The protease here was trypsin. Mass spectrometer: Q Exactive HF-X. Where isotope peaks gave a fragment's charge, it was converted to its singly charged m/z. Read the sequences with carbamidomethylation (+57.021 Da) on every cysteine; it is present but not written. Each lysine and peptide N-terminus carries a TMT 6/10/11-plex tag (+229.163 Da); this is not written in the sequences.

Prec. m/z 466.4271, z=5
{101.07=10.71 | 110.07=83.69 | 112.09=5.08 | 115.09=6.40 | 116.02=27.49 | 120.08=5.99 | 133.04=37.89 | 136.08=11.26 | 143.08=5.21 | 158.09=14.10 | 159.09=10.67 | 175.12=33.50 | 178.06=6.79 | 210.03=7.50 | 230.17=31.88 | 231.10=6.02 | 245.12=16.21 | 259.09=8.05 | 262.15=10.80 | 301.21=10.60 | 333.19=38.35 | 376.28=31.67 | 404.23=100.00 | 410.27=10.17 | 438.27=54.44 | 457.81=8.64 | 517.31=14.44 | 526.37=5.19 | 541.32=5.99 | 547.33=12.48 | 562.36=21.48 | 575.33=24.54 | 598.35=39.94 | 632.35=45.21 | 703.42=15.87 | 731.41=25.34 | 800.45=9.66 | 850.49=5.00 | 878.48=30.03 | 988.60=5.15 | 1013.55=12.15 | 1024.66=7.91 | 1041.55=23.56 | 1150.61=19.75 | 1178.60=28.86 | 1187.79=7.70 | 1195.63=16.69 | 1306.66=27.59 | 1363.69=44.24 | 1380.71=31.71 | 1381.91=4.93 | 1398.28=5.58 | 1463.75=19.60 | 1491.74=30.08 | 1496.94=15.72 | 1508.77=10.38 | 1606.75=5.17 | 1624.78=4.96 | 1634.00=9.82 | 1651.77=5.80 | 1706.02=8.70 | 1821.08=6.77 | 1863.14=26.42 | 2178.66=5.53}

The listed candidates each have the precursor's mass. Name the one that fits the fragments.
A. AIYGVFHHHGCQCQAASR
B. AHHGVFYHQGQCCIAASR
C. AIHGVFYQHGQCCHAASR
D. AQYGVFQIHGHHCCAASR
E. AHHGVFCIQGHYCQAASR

B. Matches among the b and y ions: 6 for A, 17 for B, 5 for C, 5 for D and 10 for E.

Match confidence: high
Matched peaks: 175.12: y1 +R; 262.15: y2 +S; 333.19: y3 +A; 404.23: y4 +A; 517.31: y5 +I; 301.21: b1 +A; 438.27: b2 +H; 575.33: b3 +H; 632.35: b4 +G; 731.41: b5 +V; 878.48: b6 +F; 1041.55: b7 +Y; 1178.60: b8 +H; 1306.66: b9 +Q; 1363.69: b10 +G; 1491.74: b11 +Q; 1651.77: b12 +C; 158.09: y1-NH3; 245.12: y2-NH3; 410.27: a2; 547.33: a3; 703.42: a5; 850.49: a6; 1013.55: a7; 1150.61: a8; 1463.75: a11; 115.09: int(AA-CO); 143.08: int(AA); 101.07: Imm-Q; 110.07: Imm-H; 112.09: Imm-R-NH3; 120.08: Imm-F; 133.04: Imm-C(cam); 136.08: Imm-Y; 230.17: tag ion